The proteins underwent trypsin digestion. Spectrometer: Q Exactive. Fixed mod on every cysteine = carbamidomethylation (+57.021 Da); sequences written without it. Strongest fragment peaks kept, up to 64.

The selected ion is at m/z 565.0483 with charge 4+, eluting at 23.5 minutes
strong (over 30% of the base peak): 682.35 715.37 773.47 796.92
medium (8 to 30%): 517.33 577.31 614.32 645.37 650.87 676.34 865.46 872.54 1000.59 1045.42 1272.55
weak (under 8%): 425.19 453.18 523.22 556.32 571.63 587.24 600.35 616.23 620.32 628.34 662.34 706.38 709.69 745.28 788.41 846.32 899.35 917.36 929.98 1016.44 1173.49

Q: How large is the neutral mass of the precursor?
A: 2256.164 Da, which is the difference m/z − 1.00728 multiplied by 4.

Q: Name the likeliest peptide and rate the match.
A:
  IVGEEHYETAQQVKQTLQR	very high, 99%

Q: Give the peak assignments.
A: internal GEEH = 453.18 | y9-NH3++ = 556.32 | y14+++ = 577.31 | y10++ = 600.35 | y15+++ = 620.32 | y5-NH3 = 628.34 | y5 = 645.37 | y11++ = 650.87 | y17+++ = 682.35 | y12-H2O++ = 706.38 | y18+++ = 715.37 | y6 = 773.47 | y13-NH3++ = 788.41 | y13++ = 796.92 | y14++ = 865.46 | y7 = 872.54 | y15++ = 929.98 | y8 = 1000.59

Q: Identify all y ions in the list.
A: y5, y6, y7, y8, y10, y11, y13, y14, y15, y17 and y18.

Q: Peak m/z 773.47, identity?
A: Identity of m/z 773.47: y6 - the last 6 residues (KQTLQR), charge 1+.

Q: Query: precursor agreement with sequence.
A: Compared with the calculated m/z (565.0447), the error amounts to +6.3 ppm.

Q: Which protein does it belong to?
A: ATP synthase subunit beta, chloroplastic (atpB, P19366), residues 379 to 397.